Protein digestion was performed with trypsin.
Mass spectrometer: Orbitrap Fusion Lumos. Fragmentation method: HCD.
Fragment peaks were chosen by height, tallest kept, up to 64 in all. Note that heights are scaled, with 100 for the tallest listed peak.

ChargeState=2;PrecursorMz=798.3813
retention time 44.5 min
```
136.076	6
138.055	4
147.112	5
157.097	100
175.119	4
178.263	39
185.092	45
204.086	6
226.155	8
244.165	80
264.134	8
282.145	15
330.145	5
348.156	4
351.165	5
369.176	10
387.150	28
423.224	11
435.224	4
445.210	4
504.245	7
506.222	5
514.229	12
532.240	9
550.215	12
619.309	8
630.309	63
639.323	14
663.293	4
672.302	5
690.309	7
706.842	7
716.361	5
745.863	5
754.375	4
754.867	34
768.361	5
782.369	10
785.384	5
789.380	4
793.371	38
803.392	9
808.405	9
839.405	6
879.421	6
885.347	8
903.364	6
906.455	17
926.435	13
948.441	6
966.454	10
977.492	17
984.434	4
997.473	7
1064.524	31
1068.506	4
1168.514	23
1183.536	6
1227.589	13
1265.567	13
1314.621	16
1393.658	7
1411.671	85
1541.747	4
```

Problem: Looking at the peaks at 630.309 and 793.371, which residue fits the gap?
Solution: The observed gap, 163.062, agrees with the residue mass of tyrosine (Y), 163.063.

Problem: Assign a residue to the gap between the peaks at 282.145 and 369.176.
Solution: The step is 87.031; serine (S) has residue mass 87.032 and matches it.

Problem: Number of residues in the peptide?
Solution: Residue count: 15.

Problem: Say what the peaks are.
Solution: 157.097 is a2, 1411.671 is y13, 244.165 is y2, 630.309 is y6, 185.092 is b2, 793.371 is y7, 754.867 is y14 2+, 1064.524 is y10, 387.150 is internal PSSD, 906.455 is y8, 977.492 is y9, 1314.621 is y12, 282.145 is b3, 1227.589 is y11, 514.229 is b5-H2O, 966.454 is b9, 369.176 is b4, 803.392 is b8, 532.240 is b5, 619.309 is internal PSYSAL, 226.155 is y2-H2O, 264.134 is b3-H2O, 1393.658 is y13-H2O, 690.309 is b7, 504.245 is a5, 948.441 is b9-H2O, 136.076 is imm. Y, 506.222 is internal PSYSA, 785.384 is b8-H2O, 330.145 is internal PSY-H2O, 147.112 is y1, 672.302 is b7-H2O, 351.165 is b4-H2O, 745.863 is y14-H2O 2+, 348.156 is internal PSY, 445.210 is internal PPSY, 435.224 is internal YSAL, 789.380 is prec-H2O 2+

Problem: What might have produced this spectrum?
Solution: SPPSYSALYPSSDPK
Confidence: 0.99

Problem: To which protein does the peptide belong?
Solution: Synaptopodin (SYNPO, A0A096N5T1, Papio anubis), residues 580 to 594.

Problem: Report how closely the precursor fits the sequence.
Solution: Theoretical m/z 798.3830; mass error -2.2 ppm.